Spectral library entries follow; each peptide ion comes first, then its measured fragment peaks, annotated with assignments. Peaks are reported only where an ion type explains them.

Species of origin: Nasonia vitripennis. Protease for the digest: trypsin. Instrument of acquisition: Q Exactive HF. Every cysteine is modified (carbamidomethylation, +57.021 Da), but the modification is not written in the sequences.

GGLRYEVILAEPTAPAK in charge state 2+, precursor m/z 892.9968
	x=129.102; h=48; annotation=y1-H2O
	x=130.086; h=13; annotation=y1-NH3
	x=136.075; h=15; annotation=imm. Y
	x=141.102; h=4; annotation=int AP-CO
	x=147.112; h=28; annotation=y1
	x=169.097; h=11; annotation=int AP
	x=201.123; h=5; annotation=y2-NH3
	x=218.149; h=11; annotation=y2
	x=240.133; h=5; annotation=int APA
	x=252.133; h=11; annotation=int PTA-H2O
	x=270.145; h=4; annotation=int PTA
	x=297.191; h=4; annotation=y3-H2O
	x=315.202; h=100; annotation=y3
	x=386.238; h=15; annotation=y4
	x=487.289; h=4; annotation=y5
	x=584.339; h=46; annotation=y6
	x=713.385; h=4; annotation=y7
	x=784.421; h=4; annotation=y8
	x=883.989; h=5; annotation=precursor-H2O 2+
	x=888.492; h=14; annotation=b8
	x=897.509; h=4; annotation=y9
	x=1173.661; h=9; annotation=a11
	x=1201.657; h=77; annotation=b11
	x=1399.760; h=12; annotation=b13
	x=1470.794; h=51; annotation=b14
Assignment confidence: confident, 99%

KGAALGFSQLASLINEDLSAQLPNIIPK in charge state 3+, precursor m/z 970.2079
	x=212.103; h=15; annotation=int PN
	x=226.155; h=15; annotation=y2-H2O
	x=227.175; h=28; annotation=int LI
	x=228.135; h=13; annotation=int IN
	x=244.165; h=100; annotation=y2
	x=325.187; h=41; annotation=int LPN
	x=357.250; h=34; annotation=y3
	x=438.270; h=35; annotation=int LPNI
	x=441.279; h=12; annotation=b5
	x=472.203; h=13; annotation=int INED
	x=557.308; h=20; annotation=b12-H2O 2+
	x=613.846; h=17; annotation=b13-H2O 2+
	x=645.372; h=13; annotation=b7
	x=646.358; h=16; annotation=y12-NH3 2+
	x=679.404; h=15; annotation=b14 2+
	x=681.429; h=74; annotation=y6
	x=794.514; h=33; annotation=y7
	x=860.456; h=20; annotation=b9
	x=922.587; h=16; annotation=y8
	x=958.513; h=15; annotation=b19 2+
	x=973.547; h=29; annotation=b10
	x=993.608; h=32; annotation=y9
	x=1044.582; h=27; annotation=b11
	x=1080.647; h=44; annotation=y10
	x=1113.603; h=25; annotation=b12-H2O
	x=1114.592; h=21; annotation=b22 2+
	x=1131.622; h=20; annotation=b12
	x=1244.697; h=37; annotation=b13
	x=1308.749; h=18; annotation=y12
	x=1357.782; h=40; annotation=b14
	x=1551.838; h=17; annotation=y14
Assignment confidence: confident, 99%

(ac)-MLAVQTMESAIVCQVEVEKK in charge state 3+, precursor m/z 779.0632
	x=284.194; h=15; annotation=int LAV
	x=287.142; h=100; annotation=b2
	x=358.179; h=70; annotation=b3
	x=457.245; h=11; annotation=b4
	x=616.328; h=26; annotation=y10 2+
	x=632.357; h=11; annotation=y5
	x=825.406; h=15; annotation=y14 2+
	x=875.936; h=16; annotation=y15 2+
	x=876.444; h=24; annotation=y15 2+ M+1
	x=930.955; h=13; annotation=y16-H2O 2+
	x=931.460; h=34; annotation=y16-NH3 2+
	x=939.970; h=20; annotation=y16 2+
	x=989.504; h=18; annotation=y17 2+
	x=1019.519; h=46; annotation=y8
	x=1118.583; h=40; annotation=y9
	x=1231.674; h=23; annotation=y10
	x=1302.696; h=12; annotation=y11
	x=1389.747; h=19; annotation=y12
	x=1518.771; h=16; annotation=y13
Assignment confidence: confident, 99%